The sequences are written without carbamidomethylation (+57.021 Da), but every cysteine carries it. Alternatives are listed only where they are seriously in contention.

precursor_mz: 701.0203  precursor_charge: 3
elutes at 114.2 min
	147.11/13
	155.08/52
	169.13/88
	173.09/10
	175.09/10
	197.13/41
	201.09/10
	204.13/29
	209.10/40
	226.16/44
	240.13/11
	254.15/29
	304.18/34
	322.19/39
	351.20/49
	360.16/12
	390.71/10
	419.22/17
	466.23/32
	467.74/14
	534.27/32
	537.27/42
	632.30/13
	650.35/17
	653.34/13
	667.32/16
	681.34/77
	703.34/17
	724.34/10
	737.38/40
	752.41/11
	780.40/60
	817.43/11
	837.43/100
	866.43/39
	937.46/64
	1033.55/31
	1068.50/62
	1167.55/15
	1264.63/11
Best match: HALPDFVGPVMAESIADFGK
Posterior probability: 0.99
Formula: C96H145N23O28S | Error: +1.9 ppm | Explained intensity: 88% | Backbone bonds with an ion: 17 of 19 | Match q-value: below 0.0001 | From protein: Aminotransferase (Pden_2672, A1B5G5) | Residues: 41-60 | Species: Paracoccus denitrificans
Peak assignments: 147.11 is y1 | 155.08 is internal GP | 169.13 is internal PV-CO | 173.09 is internal AE-CO | 197.13 is internal PV | 201.09 is internal AE | 204.13 is y2 | 209.10 is b2 | 254.15 is internal VGP | 304.18 is b3-H2O | 322.19 is b3 | 351.20 is y3 | 360.16 is internal PDF | 390.71 is b7++ | 419.22 is b8++ | 466.23 is y4 | 467.74 is b9++ | 534.27 is b5 | 537.27 is y5 | 650.35 is y6 | 653.34 is a6 | 681.34 is b6 | 737.38 is y7 | 752.41 is a7 | 780.40 is b7 | 837.43 is b8 | 866.43 is y8 | 937.46 is y9 | 1033.55 is b10 | 1068.50 is y10 | 1264.63 is y12

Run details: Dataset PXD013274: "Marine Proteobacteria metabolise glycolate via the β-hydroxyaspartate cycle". Species sampled: Paracoccus denitrificans PD1222. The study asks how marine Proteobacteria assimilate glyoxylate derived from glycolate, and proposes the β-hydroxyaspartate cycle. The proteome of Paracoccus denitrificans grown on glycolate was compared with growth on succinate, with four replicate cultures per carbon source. Conditions of this sample: strain: PD1222; material: cells; time: mid-exponential phase; extract: SDS lysate, tryptic peptides (SP3). Enzyme used for proteolysis: trypsin. Measured on Q Exactive.